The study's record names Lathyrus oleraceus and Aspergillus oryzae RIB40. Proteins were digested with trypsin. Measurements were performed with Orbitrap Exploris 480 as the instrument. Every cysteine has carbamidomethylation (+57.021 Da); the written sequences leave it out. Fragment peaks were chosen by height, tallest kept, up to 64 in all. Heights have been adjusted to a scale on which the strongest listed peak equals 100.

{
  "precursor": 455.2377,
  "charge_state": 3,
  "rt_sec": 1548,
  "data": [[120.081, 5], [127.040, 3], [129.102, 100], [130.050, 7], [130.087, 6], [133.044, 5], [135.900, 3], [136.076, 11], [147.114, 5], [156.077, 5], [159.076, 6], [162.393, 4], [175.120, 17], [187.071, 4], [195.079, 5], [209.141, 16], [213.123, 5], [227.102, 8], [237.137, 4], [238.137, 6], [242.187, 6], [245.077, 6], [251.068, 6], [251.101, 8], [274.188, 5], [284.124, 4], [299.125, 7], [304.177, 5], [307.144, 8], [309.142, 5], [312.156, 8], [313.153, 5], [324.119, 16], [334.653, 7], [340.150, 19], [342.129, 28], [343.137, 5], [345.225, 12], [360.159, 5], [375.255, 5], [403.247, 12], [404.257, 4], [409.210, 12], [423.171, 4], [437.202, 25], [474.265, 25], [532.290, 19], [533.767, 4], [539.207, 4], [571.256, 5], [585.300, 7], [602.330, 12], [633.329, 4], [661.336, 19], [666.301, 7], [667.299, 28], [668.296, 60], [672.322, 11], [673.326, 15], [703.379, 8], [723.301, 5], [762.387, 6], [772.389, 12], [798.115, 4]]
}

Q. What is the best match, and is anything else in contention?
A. RFVEETQEAVR
Conf.: very strong, 99%
Runners-up: none

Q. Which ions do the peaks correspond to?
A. 175.120 (y(1)), 274.188 (y(2)), 345.225 (y(3)), 474.265 (y(4)), 602.330 (y(5)), 703.379 (y(6)), 304.177 (b(2)), 403.247 (b(3)), 532.290 (b(4)), 661.336 (b(5)), 762.387 (b(6)), 585.300 (y(5)-NH3), 375.255 (a(3)), 120.081 (Imm-F)